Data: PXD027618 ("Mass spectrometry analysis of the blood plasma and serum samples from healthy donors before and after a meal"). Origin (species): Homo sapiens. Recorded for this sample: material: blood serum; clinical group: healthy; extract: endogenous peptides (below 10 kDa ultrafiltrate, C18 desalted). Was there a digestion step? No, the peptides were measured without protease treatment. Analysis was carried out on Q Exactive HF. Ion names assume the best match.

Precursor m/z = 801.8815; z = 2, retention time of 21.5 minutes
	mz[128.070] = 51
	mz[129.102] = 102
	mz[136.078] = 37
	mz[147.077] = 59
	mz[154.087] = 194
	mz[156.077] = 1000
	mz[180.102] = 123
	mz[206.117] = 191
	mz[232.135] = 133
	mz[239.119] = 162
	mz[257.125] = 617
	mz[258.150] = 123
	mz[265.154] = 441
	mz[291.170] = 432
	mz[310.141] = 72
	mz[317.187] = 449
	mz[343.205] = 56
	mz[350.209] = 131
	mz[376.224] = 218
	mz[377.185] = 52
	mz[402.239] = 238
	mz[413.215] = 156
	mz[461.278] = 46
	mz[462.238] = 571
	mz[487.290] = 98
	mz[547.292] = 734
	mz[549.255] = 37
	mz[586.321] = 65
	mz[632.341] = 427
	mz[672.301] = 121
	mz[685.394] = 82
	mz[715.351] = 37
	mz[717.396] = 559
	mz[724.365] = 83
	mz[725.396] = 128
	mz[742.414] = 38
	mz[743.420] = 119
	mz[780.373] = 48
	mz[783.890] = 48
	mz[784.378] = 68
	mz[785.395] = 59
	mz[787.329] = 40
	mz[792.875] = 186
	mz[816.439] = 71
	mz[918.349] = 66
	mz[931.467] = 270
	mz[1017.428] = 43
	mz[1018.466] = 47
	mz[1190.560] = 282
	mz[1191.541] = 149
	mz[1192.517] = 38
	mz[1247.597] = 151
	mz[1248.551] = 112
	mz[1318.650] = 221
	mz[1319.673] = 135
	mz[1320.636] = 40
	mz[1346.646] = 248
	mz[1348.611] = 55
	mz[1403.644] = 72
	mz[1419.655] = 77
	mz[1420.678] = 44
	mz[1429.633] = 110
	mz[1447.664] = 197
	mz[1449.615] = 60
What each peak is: 156.077 [y1 +H], 257.125 [y2 +T], 413.215 [y4 +GV], 672.301 [y7 +SGD], 787.329 [y8 +D], 918.349 [y9 +M], 1017.428 [y10 +V], 586.321 [b6], 685.394 [b7 +V], 816.439 [b8 +M], 931.467 [b9 +D], 1018.466 [b10 +S], 1190.560 [b12 +GD], 1247.597 [b13 +G], 1346.646 [b14 +V], 1447.664 [b15 +T], 724.365 [b15^2+], 239.119 [y2-H2O], 1429.633 [b15-H2O], 715.351 [b15-H2O^2+], 1318.650 [a14], 792.875 [precursor-H2O^2+], 1319.673 [a14 13C]
Possible peptides:
#1 GRTTGIVMDSGDGVTH - 0.99
Elemental formula: C64H107N21O25S | Precursor error: +1.0 ppm | Explained intensity: 39% | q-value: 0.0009 | Order not fixed by the main ion series: G1-I6, G11-D12